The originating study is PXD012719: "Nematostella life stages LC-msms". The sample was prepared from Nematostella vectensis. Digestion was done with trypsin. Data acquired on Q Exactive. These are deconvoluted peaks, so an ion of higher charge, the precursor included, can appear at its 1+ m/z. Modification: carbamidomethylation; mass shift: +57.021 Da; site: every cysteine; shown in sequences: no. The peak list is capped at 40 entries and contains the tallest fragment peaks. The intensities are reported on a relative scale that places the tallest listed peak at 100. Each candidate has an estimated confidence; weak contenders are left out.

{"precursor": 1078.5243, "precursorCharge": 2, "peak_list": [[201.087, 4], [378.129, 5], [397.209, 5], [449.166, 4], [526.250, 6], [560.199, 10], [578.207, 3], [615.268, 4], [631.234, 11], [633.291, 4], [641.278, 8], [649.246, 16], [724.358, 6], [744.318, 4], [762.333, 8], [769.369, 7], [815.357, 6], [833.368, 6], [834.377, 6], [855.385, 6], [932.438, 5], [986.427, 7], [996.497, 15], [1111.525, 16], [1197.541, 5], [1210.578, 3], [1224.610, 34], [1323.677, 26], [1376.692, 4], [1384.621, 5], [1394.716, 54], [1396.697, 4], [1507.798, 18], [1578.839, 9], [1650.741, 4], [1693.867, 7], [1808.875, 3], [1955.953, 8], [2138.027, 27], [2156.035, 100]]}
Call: EAFDDAIAVLDNLKDESYK
Confidence: confident
Not ruled out: none
Modifications: none | Chemical formula: C95H146N22O35 | Bond coverage: 14 of 18 | From protein: 14-3-3 domain-containing protein (NEMVEDRAFT_v1g165473, A7S252) | Residues: 202-220 | Protein's organism: Nematostella vectensis | Neutral mass: 2155.034 Da
Ions assigned:
- 201.087: b(2)
- 378.129: int. FDD
- 397.209: y(3)
- 449.166: int. AFDD
- 526.250: y(4)
- 560.199: b(5)-H2O
- 578.207: b(5)
- 631.234: b(6)-H2O
- 641.278: y(5)
- 649.246: b(6)
- 744.318: b(7)-H2O
- 762.333: b(7)
- 769.369: y(6)
- 815.357: b(8)-H2O
- 833.368: b(8)
- 834.377: b(8) isotope
- 932.438: b(9)
- 996.497: y(8)
- 1111.525: y(9)
- 1224.610: y(10)
- 1323.677: y(11)
- 1376.692: y(12)-H2O
- 1394.716: y(12)
- 1507.798: y(13)
- 1578.839: y(14)
- 1693.867: y(15)
- 1808.875: y(16)
- 1955.953: y(17)
- 2156.035: p